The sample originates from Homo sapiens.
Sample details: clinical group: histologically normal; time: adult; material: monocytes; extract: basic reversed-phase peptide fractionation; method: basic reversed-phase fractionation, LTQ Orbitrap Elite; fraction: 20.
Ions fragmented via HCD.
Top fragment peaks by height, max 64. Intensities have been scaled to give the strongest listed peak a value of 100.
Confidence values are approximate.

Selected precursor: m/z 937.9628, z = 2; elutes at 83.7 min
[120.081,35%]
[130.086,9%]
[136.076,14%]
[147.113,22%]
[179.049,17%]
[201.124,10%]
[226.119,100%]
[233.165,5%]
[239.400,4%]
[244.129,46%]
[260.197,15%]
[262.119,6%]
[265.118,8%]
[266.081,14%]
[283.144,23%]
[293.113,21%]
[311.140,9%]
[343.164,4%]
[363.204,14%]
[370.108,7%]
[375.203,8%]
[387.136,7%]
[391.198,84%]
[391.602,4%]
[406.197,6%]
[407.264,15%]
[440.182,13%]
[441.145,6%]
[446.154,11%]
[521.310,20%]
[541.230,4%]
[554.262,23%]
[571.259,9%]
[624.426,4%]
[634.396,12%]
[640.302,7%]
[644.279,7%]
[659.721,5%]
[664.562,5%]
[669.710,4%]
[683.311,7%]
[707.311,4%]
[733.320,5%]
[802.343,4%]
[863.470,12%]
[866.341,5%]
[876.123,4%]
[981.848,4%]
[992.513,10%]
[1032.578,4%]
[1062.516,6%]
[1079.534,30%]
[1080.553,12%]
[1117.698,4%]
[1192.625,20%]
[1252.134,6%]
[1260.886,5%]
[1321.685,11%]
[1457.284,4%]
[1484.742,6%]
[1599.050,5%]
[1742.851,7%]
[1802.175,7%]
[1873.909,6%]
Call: [Carbamyl]-SLFYELSENDLNFIK
Conf.: firm
Competing matches: nothing close
Modifications: carbamylation on the N-terminus
Elemental formula: C86H127N19O28
Backbone bonds with an ion: 12 of 14
Organism: Homo sapiens
Measured neutral mass: 1873.911 Da
Stretches of unproven order: S1-L2, N9-D10
Ions assigned: 120.081 is imm F; 130.086 is y1-NH3; 136.076 is imm Y; 147.113 is y1; 201.124 is int LS; 226.119 is b2-H2O; 244.129 is b2; 260.197 is y2; 262.119 is int NF; 265.118 is int YE-CO; 283.144 is int FY-CO; 293.113 is int YE; 311.140 is int FY; 343.164 is int NDL; 363.204 is a3; 375.203 is int LNF; 391.198 is b3; 406.197 is int YEL; 407.264 is y3; 440.182 is int FYE; 446.154 is int SEND; 521.310 is y4; 554.262 is b4; 634.396 is y5; 683.311 is b5; 863.470 is y7; 992.513 is y8; 1062.516 is y9-NH3; 1079.534 is y9; 1192.625 is y10; 1321.685 is y11; 1484.742 is y12